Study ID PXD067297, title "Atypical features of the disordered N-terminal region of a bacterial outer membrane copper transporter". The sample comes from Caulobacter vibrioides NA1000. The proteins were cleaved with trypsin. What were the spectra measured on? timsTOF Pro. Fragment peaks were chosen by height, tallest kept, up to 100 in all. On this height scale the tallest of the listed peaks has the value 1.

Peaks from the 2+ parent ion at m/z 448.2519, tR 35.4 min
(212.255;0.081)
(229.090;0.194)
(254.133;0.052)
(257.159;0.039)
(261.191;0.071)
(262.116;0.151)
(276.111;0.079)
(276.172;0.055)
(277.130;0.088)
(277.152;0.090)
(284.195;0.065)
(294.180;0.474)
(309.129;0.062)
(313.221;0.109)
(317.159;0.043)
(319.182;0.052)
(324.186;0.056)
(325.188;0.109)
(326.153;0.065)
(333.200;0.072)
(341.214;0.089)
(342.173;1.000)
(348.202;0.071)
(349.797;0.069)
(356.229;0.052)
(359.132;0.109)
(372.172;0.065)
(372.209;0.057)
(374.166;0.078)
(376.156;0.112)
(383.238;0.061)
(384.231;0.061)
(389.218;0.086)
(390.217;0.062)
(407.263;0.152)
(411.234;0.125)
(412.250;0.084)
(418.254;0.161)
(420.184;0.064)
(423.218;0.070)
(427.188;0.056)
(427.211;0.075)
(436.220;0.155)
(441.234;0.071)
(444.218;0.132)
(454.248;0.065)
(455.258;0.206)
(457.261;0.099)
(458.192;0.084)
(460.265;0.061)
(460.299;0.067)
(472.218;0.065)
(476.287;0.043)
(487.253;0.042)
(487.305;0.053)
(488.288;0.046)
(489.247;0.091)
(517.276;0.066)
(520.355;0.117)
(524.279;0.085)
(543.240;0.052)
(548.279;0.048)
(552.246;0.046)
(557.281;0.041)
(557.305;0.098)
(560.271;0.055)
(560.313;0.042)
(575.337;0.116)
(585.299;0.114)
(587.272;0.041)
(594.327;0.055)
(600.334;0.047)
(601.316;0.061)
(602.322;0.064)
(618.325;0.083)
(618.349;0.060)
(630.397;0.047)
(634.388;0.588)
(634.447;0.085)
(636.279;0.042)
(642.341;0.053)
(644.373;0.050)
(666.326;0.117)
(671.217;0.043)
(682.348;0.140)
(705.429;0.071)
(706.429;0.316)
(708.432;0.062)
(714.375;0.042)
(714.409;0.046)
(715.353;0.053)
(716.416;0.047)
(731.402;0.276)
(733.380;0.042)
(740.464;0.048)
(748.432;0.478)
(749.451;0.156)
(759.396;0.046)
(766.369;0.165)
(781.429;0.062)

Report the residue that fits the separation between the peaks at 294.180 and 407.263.
The separation is 113.083, consistent with leucine or isoleucine (L/I) at residue mass 113.084.

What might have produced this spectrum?
  FNNLIFK | almost certain, 98%

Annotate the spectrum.
262.116,b2
277.152,y2-NH3
294.180,y2
341.214,int NLI
342.173,int NNL
359.132,b3-NH3
376.156,b3
407.263,y3
455.258,int NNLI
472.218,b4-NH3
489.247,b4
520.355,y4
585.299,b5-NH3
602.322,b5
634.388,y5
731.402,y6-NH3
748.432,y6

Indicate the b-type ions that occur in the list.
b2, b3, b4 and b5.

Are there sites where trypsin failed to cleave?
The peptide contains none.